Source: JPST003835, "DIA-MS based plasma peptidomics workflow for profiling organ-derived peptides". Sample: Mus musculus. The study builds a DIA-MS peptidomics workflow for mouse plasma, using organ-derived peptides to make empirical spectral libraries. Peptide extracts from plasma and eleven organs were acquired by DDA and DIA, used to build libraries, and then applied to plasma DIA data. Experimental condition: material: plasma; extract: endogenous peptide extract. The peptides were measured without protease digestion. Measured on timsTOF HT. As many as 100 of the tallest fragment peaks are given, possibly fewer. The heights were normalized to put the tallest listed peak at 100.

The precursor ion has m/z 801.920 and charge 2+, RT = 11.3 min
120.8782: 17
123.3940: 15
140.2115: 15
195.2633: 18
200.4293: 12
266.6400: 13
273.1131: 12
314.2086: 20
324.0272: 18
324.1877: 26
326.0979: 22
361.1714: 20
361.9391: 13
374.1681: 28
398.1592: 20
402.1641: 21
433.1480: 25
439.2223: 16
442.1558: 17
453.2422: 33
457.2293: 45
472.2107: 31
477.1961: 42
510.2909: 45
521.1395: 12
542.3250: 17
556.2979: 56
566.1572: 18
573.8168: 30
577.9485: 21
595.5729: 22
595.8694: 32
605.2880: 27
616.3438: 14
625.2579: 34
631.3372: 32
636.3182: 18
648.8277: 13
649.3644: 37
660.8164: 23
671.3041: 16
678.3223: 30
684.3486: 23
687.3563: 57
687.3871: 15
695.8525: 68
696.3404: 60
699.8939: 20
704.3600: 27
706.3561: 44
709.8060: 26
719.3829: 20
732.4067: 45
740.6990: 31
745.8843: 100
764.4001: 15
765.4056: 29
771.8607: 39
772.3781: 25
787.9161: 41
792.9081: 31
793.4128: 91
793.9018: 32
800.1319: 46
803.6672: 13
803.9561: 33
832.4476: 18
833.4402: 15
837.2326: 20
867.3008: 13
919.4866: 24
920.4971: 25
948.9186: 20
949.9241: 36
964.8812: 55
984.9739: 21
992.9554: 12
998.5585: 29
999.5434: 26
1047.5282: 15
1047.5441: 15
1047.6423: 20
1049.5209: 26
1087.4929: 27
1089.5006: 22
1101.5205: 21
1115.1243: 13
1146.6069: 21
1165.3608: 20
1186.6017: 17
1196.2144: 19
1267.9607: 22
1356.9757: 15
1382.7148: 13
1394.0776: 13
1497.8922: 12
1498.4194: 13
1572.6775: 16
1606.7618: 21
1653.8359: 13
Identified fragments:
- a3, 314.21
- b3-H2O, 324.19
- y4-H2O, 402.16
- b4-H2O, 439.22
- b4, 457.23
- y5, 477.20
- b5, 556.30
- y11++, 573.82
- y6, 605.29
- b12++, 649.36
- b6, 684.35
- y13++, 695.85
- b13++, 699.89
- y7, 704.36
- b14++, 764.40
- precursor-H2O++, 792.91
- precursor-NH3++, 793.41
- y8, 832.45
- y9, 919.49
- y9 M+1, 920.50
- b9, 998.56
- y10, 1047.54
- y11, 1146.61
Best hit: LVEDVQSKVKGNTEG (prob. 0.99)
Formula: C67H115N19O26; Calculated monoisotopic mass: 1601.8261 Da; Backbone bonds with an ion: 11 of 14; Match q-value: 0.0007; Source protein: Apolipoprotein A-IV (Apoa4, P06728); Species: Mus musculus; Order taken from the database: L1-V2, E3-D4, G11-N12